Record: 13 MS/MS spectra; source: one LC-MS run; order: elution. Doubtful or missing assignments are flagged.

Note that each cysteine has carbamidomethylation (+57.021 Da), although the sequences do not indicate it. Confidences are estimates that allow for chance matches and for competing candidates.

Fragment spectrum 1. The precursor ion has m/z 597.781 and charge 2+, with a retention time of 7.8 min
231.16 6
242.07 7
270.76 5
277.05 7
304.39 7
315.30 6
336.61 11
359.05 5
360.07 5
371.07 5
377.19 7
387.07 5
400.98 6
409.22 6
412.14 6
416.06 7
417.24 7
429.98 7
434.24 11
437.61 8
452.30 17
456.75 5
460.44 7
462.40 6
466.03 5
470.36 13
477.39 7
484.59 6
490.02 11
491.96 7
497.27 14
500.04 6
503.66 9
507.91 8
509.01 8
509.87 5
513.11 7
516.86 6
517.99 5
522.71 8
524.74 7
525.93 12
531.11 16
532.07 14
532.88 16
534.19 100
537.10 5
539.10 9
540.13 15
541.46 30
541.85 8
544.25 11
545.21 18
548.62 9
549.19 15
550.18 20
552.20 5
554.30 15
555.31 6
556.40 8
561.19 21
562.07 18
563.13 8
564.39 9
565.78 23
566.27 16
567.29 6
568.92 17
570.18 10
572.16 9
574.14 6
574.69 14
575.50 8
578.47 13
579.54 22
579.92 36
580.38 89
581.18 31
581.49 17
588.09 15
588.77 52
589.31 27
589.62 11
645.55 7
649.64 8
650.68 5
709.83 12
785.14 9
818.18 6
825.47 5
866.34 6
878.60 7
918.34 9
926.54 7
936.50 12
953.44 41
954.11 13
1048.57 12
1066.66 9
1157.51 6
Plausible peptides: none found

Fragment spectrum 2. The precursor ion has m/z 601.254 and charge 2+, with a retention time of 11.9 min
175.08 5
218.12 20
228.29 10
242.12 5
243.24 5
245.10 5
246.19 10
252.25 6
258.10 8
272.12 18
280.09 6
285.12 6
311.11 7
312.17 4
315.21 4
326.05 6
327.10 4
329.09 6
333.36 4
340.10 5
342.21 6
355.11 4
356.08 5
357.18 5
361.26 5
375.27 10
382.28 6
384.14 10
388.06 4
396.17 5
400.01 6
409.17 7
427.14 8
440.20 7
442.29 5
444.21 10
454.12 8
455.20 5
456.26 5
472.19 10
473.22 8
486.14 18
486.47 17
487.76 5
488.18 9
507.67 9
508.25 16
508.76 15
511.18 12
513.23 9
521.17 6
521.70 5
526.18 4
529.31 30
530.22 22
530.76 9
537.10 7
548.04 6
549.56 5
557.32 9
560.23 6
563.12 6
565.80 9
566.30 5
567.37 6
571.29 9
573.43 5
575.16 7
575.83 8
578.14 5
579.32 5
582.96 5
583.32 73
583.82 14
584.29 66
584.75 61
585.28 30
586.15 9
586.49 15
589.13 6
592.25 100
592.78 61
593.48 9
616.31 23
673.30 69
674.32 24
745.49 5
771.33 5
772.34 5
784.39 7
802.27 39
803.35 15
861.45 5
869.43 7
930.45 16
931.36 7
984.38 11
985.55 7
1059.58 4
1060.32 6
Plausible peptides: unknown

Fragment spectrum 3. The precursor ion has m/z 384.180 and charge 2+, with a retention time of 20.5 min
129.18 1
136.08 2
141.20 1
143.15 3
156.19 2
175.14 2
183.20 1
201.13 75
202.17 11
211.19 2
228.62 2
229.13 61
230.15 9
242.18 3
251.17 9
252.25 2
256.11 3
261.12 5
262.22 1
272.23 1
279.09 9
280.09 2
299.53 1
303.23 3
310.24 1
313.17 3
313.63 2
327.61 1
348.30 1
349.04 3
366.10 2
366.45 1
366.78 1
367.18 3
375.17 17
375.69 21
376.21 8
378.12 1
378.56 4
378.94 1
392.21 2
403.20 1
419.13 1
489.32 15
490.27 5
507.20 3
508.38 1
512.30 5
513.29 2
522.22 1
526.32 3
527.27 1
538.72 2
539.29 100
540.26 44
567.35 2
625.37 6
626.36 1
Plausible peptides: unidentified

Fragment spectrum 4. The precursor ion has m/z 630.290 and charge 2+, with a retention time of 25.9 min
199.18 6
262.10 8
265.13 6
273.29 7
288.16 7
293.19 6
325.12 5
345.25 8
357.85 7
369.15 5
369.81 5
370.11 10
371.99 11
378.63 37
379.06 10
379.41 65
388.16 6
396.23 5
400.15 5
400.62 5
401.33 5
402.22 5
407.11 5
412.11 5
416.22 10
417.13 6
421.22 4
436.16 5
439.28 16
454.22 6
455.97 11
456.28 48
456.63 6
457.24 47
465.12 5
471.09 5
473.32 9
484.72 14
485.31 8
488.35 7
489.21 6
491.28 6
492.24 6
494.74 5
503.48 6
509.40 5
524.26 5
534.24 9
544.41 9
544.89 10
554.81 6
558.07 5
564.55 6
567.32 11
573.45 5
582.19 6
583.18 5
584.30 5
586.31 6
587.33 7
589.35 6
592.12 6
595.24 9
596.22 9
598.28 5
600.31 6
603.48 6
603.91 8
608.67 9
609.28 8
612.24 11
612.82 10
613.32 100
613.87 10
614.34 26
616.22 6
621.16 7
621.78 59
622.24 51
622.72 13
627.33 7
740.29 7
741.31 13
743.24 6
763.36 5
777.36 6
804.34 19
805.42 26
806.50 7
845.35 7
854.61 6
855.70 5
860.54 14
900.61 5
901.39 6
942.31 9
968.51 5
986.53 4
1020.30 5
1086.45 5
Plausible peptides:
* (ac)-MQSDSGRPPSR (55%)
Annotated peaks: 621.78 = precursor-H2O++; 622.24 = precursor-NH3++; 456.28 = y4; 378.63 = y7++; 804.34 = b7; 439.28 = y4-NH3; 612.24 = y5; 371.99 = b3-NH3; 262.10 = y2; 901.39 = b8; 1086.45 = y10

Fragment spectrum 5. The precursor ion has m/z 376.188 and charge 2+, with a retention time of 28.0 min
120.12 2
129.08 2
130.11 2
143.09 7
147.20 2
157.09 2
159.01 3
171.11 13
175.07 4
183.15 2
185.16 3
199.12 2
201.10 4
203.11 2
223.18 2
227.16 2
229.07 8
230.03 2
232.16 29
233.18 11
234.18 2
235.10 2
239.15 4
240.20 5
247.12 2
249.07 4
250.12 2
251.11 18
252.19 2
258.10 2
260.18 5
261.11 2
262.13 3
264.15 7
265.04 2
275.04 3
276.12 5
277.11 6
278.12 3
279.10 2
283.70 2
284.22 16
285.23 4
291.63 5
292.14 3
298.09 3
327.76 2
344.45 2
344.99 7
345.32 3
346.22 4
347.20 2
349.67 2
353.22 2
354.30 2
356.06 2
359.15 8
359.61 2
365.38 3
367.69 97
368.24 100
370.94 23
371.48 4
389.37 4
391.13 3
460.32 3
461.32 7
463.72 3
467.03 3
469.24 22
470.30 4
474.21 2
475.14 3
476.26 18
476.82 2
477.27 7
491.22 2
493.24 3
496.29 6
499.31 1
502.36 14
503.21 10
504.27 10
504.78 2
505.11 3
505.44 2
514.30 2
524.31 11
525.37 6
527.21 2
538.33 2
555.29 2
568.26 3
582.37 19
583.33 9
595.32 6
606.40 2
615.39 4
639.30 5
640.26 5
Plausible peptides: no confident match

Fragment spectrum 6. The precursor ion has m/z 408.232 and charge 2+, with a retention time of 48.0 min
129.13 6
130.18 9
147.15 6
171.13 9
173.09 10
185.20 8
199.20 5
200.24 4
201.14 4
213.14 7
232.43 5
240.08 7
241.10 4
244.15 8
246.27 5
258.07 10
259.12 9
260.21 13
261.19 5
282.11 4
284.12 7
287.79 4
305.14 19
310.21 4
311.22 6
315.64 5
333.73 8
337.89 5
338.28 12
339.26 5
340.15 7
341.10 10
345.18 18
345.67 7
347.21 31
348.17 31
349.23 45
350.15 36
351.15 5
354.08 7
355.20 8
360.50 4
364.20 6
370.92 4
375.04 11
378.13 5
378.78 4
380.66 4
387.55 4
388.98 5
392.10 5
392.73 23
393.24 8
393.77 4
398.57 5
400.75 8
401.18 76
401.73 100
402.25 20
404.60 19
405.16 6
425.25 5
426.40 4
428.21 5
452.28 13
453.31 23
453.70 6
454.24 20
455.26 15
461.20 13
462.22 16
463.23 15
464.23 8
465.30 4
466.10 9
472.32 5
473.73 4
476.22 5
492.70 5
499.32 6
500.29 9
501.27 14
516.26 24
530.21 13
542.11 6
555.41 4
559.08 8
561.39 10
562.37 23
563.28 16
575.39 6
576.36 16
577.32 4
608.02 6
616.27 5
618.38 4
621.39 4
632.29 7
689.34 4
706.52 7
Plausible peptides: unassigned

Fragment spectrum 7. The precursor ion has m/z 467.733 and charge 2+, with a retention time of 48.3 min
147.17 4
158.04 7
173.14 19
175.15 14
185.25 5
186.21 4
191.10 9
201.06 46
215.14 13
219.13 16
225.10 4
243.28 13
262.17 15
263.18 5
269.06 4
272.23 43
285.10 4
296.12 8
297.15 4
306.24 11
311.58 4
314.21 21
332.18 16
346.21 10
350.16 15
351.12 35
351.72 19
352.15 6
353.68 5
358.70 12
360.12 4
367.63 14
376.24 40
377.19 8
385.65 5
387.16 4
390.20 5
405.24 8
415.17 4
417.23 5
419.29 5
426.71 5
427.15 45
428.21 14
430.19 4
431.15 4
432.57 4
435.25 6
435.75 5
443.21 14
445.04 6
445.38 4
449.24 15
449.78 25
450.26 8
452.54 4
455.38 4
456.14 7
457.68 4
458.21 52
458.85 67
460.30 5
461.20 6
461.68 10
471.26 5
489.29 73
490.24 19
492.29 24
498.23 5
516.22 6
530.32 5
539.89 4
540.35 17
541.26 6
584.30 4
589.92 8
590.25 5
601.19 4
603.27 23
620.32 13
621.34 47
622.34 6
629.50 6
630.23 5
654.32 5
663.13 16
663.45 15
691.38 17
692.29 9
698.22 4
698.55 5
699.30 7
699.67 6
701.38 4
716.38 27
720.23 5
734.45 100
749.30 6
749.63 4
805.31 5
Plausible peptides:
* AELESVMR (95%)
Monoisotopic mass: 933.4590 Da
Annotated peaks: 734.45 = y6; 458.85 = precursor-H2O++; 621.34 = y5; 201.06 = b2; 716.38 = y6-H2O; 492.29 = y4; 314.21 = b3; 173.14 = a2; 175.15 = y1; 443.21 = b4; 306.24 = y2; 296.12 = b3-H2O; 405.24 = y3; 622.34 = y5 isotope; 530.32 = b5

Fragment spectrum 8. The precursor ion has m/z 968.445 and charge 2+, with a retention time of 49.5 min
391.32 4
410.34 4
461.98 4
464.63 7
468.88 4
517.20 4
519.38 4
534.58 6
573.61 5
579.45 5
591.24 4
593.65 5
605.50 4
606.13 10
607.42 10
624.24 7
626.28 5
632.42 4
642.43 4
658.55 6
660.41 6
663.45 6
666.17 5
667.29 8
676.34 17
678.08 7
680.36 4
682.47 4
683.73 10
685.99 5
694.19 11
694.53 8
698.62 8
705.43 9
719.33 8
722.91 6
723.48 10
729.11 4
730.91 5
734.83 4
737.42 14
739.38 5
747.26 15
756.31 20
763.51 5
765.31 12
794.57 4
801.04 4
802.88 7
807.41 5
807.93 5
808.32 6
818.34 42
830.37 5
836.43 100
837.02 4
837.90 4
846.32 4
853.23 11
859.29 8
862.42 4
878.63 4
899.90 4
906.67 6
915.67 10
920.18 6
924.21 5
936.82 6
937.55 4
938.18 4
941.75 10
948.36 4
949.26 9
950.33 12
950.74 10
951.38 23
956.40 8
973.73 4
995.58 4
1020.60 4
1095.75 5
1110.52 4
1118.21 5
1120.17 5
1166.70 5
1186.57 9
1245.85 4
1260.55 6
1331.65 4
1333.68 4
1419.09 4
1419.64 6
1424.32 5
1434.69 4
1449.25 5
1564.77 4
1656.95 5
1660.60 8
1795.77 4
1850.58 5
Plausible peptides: none found

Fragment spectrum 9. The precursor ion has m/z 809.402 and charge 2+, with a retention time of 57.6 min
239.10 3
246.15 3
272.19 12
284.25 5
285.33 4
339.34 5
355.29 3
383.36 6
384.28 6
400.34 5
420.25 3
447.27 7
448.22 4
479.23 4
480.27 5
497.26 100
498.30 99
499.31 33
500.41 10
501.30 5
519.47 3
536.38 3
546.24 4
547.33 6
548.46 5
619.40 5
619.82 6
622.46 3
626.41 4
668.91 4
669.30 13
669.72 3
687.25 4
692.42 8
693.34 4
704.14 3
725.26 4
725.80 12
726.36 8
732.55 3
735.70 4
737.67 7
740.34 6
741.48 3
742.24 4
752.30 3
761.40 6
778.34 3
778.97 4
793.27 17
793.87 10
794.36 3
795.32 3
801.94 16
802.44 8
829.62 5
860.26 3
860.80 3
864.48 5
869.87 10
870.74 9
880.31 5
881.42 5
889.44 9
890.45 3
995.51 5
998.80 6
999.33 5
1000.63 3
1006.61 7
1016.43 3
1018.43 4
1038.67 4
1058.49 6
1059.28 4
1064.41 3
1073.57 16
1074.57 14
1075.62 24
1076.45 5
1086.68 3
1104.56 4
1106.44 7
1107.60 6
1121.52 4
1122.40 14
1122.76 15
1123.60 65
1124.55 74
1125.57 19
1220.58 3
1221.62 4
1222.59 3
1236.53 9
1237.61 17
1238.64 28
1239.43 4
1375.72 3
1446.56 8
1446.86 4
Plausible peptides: unknown

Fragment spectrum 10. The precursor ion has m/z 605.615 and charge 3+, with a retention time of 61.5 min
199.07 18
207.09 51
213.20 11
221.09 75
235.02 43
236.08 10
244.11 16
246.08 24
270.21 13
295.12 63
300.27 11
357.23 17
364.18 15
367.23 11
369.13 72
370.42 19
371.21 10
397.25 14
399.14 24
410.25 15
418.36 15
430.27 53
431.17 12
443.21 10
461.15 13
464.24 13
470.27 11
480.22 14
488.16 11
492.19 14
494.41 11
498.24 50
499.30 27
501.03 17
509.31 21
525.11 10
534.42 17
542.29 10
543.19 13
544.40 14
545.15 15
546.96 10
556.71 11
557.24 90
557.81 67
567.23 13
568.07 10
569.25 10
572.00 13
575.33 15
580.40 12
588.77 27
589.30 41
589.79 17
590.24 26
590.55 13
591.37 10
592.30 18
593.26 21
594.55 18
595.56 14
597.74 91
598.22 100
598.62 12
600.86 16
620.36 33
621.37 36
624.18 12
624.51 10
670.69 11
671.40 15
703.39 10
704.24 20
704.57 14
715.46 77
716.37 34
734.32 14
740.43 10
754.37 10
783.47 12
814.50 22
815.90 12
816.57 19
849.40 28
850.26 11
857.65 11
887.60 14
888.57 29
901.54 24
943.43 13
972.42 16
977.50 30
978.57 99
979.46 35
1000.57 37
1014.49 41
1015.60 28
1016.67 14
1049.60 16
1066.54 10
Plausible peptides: unidentified

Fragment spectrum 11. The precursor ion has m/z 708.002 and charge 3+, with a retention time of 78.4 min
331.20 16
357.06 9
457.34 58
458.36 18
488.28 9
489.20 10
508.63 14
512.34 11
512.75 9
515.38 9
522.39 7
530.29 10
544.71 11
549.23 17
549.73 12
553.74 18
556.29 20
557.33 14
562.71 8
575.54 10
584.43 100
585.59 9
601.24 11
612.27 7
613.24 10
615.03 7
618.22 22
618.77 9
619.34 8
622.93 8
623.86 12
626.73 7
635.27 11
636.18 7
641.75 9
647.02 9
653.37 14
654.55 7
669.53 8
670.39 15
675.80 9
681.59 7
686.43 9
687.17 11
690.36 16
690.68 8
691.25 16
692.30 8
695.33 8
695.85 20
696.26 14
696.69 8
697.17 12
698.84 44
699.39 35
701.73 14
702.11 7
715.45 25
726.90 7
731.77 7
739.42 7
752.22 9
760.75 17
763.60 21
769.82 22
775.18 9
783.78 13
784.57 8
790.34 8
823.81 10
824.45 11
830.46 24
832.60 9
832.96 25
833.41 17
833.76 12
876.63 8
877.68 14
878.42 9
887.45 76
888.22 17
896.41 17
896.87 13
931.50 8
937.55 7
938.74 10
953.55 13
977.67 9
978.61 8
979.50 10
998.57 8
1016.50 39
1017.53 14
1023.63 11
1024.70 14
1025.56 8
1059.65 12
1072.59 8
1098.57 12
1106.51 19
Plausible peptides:
* FDDKLEQTEEGDMPGVIAK (95%)
Monoisotopic mass: 2120.9936 Da; Source protein: FACT complex subunit SSRP1 (AB1Y20_018453, A0AB34JRZ7); Location: 312-330; Species: Prymnesium parvum
Annotated peaks: 584.43 = y6; 887.45 = y9; 1016.50 = y10; 715.45 = y7; 830.46 = y8; 769.82 = b13++; 1106.51 = b9; 553.74 = b9++; 896.41 = b16++; 331.20 = y3; 1017.53 = y10 isotope; 623.86 = y12++; 489.20 = b4-NH3 or b8++; 647.02 = b11++; 585.59 = y6 isotope; 998.57 = y10-H2O; 702.11 = precursor-H2O+++

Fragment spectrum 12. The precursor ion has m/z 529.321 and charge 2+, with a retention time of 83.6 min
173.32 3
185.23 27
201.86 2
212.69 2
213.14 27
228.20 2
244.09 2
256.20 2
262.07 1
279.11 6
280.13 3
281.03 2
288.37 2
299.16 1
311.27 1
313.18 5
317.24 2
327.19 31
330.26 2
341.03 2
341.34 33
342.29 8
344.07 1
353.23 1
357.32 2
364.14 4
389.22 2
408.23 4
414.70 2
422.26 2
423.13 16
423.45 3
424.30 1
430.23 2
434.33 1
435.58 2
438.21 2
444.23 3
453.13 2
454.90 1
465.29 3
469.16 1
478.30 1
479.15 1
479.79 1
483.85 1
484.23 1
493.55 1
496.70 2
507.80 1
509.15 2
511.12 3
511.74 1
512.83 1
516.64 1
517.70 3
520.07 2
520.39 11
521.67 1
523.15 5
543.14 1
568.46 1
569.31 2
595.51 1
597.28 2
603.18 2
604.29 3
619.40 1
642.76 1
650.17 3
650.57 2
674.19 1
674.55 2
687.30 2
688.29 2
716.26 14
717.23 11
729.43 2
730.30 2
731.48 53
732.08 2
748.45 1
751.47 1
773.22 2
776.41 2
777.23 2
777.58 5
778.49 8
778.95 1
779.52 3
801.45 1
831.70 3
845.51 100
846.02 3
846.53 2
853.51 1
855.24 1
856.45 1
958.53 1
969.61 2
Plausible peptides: not identified

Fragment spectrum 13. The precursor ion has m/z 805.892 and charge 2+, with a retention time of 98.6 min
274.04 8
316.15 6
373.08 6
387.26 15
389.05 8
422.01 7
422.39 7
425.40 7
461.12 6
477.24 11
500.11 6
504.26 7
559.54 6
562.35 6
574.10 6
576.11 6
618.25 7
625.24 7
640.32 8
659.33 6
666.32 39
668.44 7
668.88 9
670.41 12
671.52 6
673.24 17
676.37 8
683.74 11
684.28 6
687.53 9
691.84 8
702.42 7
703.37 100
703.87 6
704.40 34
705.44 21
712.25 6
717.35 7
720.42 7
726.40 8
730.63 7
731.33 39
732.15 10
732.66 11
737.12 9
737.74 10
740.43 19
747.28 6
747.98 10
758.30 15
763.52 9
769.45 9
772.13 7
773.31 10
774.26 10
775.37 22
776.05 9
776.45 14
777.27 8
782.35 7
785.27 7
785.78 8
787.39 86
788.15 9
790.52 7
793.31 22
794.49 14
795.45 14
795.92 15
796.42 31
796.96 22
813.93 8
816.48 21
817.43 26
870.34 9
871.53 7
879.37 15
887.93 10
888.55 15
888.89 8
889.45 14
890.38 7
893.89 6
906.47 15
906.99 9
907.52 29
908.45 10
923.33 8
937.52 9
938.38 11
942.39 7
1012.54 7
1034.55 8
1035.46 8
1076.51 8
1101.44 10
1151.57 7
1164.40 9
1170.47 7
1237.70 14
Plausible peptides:
* MRDTAEAYLGQEVK (65%)
Annotated peaks: 796.42 = precursor-H2O++; 907.52 = y8; 775.37 = b7; 740.43 = y13++; 673.24 = y6; 758.30 = b7-NH3; 938.38 = b8; 908.45 = y8 isotope; 1034.55 = b9-NH3; 676.37 = a6; 504.26 = b4

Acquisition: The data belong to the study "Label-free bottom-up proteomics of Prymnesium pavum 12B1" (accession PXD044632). The sample originates from Prymnesium parvum. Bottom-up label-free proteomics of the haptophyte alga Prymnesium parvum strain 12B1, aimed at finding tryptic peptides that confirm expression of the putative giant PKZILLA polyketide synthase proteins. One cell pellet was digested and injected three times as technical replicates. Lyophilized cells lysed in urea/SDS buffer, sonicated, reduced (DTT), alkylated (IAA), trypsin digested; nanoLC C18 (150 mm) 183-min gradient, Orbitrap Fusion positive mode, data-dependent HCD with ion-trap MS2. The sample: strain: 12B1; material: lyophilized cell pellet; extract: tryptic peptides (urea/SDS lysate). The sample was digested using trypsin. Recorded with CID fragmentation (instrument: Orbitrap Fusion). Fragment masses are of low resolution, good to about 0.5 m/z.